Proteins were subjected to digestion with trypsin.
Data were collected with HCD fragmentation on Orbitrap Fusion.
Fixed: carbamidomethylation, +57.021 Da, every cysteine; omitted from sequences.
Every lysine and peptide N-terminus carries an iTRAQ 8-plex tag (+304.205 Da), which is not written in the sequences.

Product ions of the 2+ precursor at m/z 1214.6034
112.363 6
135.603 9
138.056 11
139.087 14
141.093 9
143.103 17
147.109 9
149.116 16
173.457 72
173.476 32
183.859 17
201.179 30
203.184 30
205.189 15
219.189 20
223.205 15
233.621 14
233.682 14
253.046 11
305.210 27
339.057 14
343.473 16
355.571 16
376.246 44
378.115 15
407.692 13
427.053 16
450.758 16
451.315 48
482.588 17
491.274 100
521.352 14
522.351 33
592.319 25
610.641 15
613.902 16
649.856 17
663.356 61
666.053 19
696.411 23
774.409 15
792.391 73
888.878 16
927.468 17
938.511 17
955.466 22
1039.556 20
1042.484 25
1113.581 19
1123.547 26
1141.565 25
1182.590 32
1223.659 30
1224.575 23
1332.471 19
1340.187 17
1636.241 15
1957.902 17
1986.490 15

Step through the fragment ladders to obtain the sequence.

From precursor m/z 1214.6034 and charge 2+, the neutral mass comes to 2427.192 Da.

y ions read from the C-terminal end; the starting point is water plus a proton (19.018):
y1 451.315: +432.297 = K(+304.21)
y2 522.351: +71.036 = A
y4 696.411: +174.060 = tentatively S + S
y ion 938.511: +242.100 = a mass that would fit N + Q
y ion 1039.556: +101.045 = T
From the last y ion to the whole peptide (MH+): 1388.64 = a gap, not read here

We read the b series from the N-terminus, starting from a proton (1.007):
b1 376.246: +375.239 = A with the terminal +304.21
b2 491.274: +115.028 = D
b3 592.319: +101.045 = T
b4 663.356: +71.037 = A
b5 792.391: +129.035 = E
b6 955.466: +163.075 = Y
b7 1042.484: +87.018 = S
b8 1141.565: +99.081 = V

b 1141.565 plus y 1039.556 differs from the neutral mass plus two protons by 248.09 = a mass that would fit M(+15.99) + T

That gives ADTAEYSV[248.09 Da]T[242.100 Da][174.060 Da]AK; these steps do not settle the rest.

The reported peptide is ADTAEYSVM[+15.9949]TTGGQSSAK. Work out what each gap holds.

Gap 248.09 -> M[+15.9949]T (248.083)
Gap 242.100 -> GGQ (242.102)
Gap 174.060 -> SS (174.064)
The whole peptide comes to 2427.205 Da, against 2427.192 measured.

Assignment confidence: 0.99
Interpreted peaks: intact tag = 305.210; b1 = 376.246; y1 = 451.315; b2 = 491.274; y2 = 522.351; b3 = 592.319; b4 = 663.356; y4 = 696.411; b5 = 792.391; a6 = 927.468; y7 = 938.511; b6 = 955.466; y8 = 1039.556; b7 = 1042.484; b8-H2O = 1123.547; b8 = 1141.565